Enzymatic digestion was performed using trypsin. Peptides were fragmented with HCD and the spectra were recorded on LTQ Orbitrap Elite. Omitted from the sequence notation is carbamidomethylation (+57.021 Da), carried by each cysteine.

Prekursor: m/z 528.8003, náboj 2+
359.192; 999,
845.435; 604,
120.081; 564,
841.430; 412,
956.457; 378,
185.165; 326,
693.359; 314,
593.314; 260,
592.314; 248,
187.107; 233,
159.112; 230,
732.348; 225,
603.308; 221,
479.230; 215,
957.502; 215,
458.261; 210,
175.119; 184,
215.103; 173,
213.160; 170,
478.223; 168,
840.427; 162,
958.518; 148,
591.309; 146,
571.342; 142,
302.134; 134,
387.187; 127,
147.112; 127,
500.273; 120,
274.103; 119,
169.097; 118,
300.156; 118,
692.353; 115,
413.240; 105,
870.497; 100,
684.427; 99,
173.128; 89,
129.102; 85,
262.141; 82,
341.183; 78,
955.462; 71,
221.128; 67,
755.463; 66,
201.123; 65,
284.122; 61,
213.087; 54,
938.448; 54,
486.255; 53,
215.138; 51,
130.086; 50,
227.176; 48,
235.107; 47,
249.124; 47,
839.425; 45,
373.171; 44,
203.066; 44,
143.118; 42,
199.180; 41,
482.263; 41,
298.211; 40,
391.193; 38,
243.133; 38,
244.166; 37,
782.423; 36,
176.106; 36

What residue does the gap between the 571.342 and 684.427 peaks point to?
The spacing comes out at 113.085. That corresponds to leucine or isoleucine (L/I), residue mass 113.084.

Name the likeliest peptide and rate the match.
1. VSDALLVPDK - 99%

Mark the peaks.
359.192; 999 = y3,
845.435; 604 = none,
120.081; 564 = none,
841.430; 412 = none,
956.457; 378 = none,
185.165; 326 = none,
693.359; 314 = none,
593.314; 260 = none,
592.314; 248 = none,
187.107; 233 = b2,
159.112; 230 = a2,
732.348; 225 = none,
603.308; 221 = none,
479.230; 215 = none,
957.502; 215 = none,
458.261; 210 = y4,
175.119; 184 = none,
215.103; 173 = none,
213.160; 170 = none,
478.223; 168 = none,
840.427; 162 = none,
958.518; 148 = none,
591.309; 146 = none,
571.342; 142 = y5,
302.134; 134 = b3,
387.187; 127 = internal SDAL,
147.112; 127 = y1,
500.273; 120 = none,
274.103; 119 = internal SDA,
169.097; 118 = b2-H2O,
300.156; 118 = internal DAL,
692.353; 115 = none,
413.240; 105 = internal DALL,
870.497; 100 = y8,
684.427; 99 = y6,
173.128; 89 = none,
129.102; 85 = y1-H2O,
262.141; 82 = y2,
341.183; 78 = y3-H2O,
955.462; 71 = none,
221.128; 67 = none,
755.463; 66 = y7,
201.123; 65 = none,
284.122; 61 = b3-H2O,
213.087; 54 = none,
938.448; 54 = none,
486.255; 53 = b5,
215.138; 51 = none,
130.086; 50 = y1-NH3,
227.176; 48 = none,
235.107; 47 = none,
249.124; 47 = none,
839.425; 45 = none,
373.171; 44 = b4,
203.066; 44 = none,
143.118; 42 = none,
199.180; 41 = none,
482.263; 41 = none,
298.211; 40 = internal ALL,
391.193; 38 = none,
243.133; 38 = none,
244.166; 37 = none,
782.423; 36 = none,
176.106; 36 = none

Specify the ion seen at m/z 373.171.
The ion b4 gives the peak at m/z 373.171; it corresponds to the first 4 residues (VSDA), charge 1+.